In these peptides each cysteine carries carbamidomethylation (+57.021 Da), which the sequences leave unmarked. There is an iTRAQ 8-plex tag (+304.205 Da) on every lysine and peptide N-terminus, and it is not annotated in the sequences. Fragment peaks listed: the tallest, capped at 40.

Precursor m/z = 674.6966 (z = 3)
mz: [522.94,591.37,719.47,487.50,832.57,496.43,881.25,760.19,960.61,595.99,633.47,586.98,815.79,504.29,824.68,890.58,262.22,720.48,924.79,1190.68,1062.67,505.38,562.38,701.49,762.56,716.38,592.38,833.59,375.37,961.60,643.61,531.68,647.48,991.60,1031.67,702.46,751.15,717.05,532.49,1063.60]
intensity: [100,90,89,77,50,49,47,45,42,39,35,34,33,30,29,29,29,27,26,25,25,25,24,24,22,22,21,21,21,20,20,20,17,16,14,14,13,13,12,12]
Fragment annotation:
* 262.22 = y2
* 375.37 = y3
* 504.29 = y4
* 591.37 = y5
* 719.47 = y6
* 832.57 = y7
* 960.61 = y8
* 1031.67 = y9
* 633.47 = b3
* 762.56 = b4
* 890.58 = b5
* 991.60 = b6
* 496.43 = b6 2+
* 1062.67 = b7
* 531.68 = b7 2+
* 1190.68 = b8
* 595.99 = b8 2+
* 716.38 = b10 2+
* 760.19 = b11 2+
* 824.68 = b12 2+
* 881.25 = b13 2+
* 924.79 = b14 2+
* 701.49 = y6-H2O
* 522.94 = b7-H2O 2+
* 586.98 = b8-H2O 2+
* 643.61 = b9-H2O 2+
* 751.15 = b11-H2O 2+ or y13-NH3 2+
* 815.79 = y14 2+ or b12-H2O 2+
* 592.38 = y5 isotope
* 720.48 = y6 isotope
* 833.59 = y7 isotope
* 961.60 = y8 isotope
* 1063.60 = b7 isotope
Matches:
1) SLQEQTAQLQSELSR (near certain)
Calculated mass: 2021.0696 Da | Share of listed intensity explained: 86% | Cleavages seen: 12 of 14

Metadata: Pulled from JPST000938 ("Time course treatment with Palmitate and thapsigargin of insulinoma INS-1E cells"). Species: Rattus rattus. Recorded for this sample: material: INS-1E insulinoma cells; strain: INS-1E. For digestion, trypsin was used. Acquisition details: instrument LTQ Orbitrap Velos, fragmentation CID. MS2 resolution: low (0.5 m/z tolerance).